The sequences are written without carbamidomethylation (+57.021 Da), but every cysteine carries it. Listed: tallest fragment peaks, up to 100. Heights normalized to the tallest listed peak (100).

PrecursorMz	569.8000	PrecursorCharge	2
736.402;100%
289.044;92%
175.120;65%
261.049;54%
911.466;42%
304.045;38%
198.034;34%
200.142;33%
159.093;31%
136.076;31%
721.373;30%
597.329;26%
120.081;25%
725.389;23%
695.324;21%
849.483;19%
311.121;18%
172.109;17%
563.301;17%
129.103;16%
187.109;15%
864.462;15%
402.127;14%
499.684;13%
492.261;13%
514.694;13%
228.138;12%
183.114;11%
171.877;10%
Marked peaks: immonium W = 159.093, y1 = 175.120, a2 = 200.142, b2 = 228.138, y4 = 597.329, y5 = 725.389, y6 = 911.466
ID: NLWQHVWR (98%)
Modified residues: none | Theoretical neutral mass: 1137.5832 Da | Error: +2.0 ppm | Cleavages seen: 4 of 7 | Precursor neutral mass: 1137.585 Da | Residues whose order the peaks leave open: N1-L2, H5-W7

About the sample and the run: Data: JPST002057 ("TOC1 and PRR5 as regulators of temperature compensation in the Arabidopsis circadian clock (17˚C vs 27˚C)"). Source species: Arabidopsis thaliana. enzyme=trypsin. Fragmentation was carried out by HCD, with Orbitrap Exploris 480 as the instrument.